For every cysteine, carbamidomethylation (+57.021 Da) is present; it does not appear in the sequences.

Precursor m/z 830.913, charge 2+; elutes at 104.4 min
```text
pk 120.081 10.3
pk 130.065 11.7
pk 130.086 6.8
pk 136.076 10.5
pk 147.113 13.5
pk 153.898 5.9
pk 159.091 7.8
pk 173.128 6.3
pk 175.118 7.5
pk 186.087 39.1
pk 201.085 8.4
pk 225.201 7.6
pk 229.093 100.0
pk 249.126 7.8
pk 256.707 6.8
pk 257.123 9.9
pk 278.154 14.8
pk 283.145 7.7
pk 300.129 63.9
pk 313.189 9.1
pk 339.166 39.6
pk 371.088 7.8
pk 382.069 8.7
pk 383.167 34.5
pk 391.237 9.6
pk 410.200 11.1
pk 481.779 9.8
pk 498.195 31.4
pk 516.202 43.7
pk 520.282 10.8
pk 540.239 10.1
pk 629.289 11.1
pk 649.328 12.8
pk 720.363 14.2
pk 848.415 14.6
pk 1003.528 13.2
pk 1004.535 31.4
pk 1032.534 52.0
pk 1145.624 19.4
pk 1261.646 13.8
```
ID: (carb)-GQATDIAIQAEEIMK
Probability correct: 99%
Modifications: carbamylation on the N-terminus
Chemical formula: C69H117N19O26S
Intensity explained: 62%
From protein: ATP-dependent Clp protease proteolytic subunit, mitochondrial (CLPP, Q16740)
Location: 186-200
Organism: Homo sapiens
Annotated peaks:
ion	m/z
b2+	229.09
b3+	300.13
y9+	1032.53
b5+	516.20
b4-H2O+	383.17
b5-H2O+	498.20
y10+	1145.62
y2+	278.15
y7+	848.42
y6+	720.36
y1+	147.11
y5+	649.33
b6+	629.29
y4+	520.28
y3+	391.24
internal AIQ	313.19
internal AE	201.09
y1-NH3+	130.09

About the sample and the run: The specimen is from Homo sapiens. Recorded for this sample: material: cultured cells; fraction: HILIC fraction 11. The sample was digested using trypsin. Peptides were fragmented with HCD.